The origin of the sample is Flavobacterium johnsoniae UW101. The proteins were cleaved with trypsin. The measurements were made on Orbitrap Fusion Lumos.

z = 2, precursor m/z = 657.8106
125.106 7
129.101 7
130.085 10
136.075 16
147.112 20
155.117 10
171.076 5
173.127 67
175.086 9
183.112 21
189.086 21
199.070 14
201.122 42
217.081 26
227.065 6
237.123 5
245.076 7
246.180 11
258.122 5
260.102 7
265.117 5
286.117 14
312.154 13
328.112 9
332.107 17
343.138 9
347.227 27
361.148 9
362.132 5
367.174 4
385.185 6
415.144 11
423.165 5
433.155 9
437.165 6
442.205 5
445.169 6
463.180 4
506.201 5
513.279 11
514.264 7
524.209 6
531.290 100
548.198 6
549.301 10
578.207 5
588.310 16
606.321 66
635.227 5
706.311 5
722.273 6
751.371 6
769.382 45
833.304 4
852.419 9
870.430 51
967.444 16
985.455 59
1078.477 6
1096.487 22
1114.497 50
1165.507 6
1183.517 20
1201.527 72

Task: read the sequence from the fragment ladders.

Neutral mass 1313.607 Da (precursor m/z 657.8106, 2+).

y ladder from the C-terminus, baseline water + proton = 19.018:
y1 147.112: +128.094 = K
y2 246.180: +99.068 = V
y3 347.227: +101.047 = T
y(n) 549.301: +202.074 = maybe A + M, or D + S; order not shown
y(n) 606.321: +57.020 = G
y(n) 769.382: +163.061 = Y
y(n) 870.430: +101.048 = T
y(n) 985.455: +115.025 = D
y(n) 1114.497: +129.042 = E
y(n) 1201.527: +87.030 = S
What remains between the final y ion and the whole peptide (MH+)? 113.09 = L/I

These steps get as far as LSEDTYG[202.074]TVK, leaving the gaps open. Mass does not tell L from I, so L stands for either.

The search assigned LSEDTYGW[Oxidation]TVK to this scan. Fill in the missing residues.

202.074 = W[Oxidation] (calculated 202.074)
Peptide mass: 1313.614 Da (calculated).

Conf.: 0.90
Ions assigned:
129.101,y1-H2O
130.085,y1-NH3
136.075,imm(Y)
147.112,y1
173.127,a2
183.112,b2-H2O
189.086,internal SE-CO
199.070,internal SE-H2O
201.122,b2
217.081,internal SE
227.065,internal ED-H2O
237.123,internal TY-CO
245.076,internal ED
246.180,y2
260.102,internal GW[Oxidation]
265.117,internal TY
312.154,b3-H2O
332.107,internal SED
343.138,internal GW[Oxidation]T-H2O
347.227,y3
361.148,internal GW[Oxidation]T
423.165,internal YGW[Oxidation]
433.155,internal SEDT
437.165,internal DTYG
524.209,internal TYGW[Oxidation]
531.290,y4-H2O
549.301,y4
588.310,y5-H2O
606.321,y5
751.371,y6-H2O
769.382,y6
852.419,y7-H2O
870.430,y7
967.444,y8-H2O
985.455,y8
1096.487,y9-H2O
1114.497,y9
1183.517,y10-H2O
1201.527,y10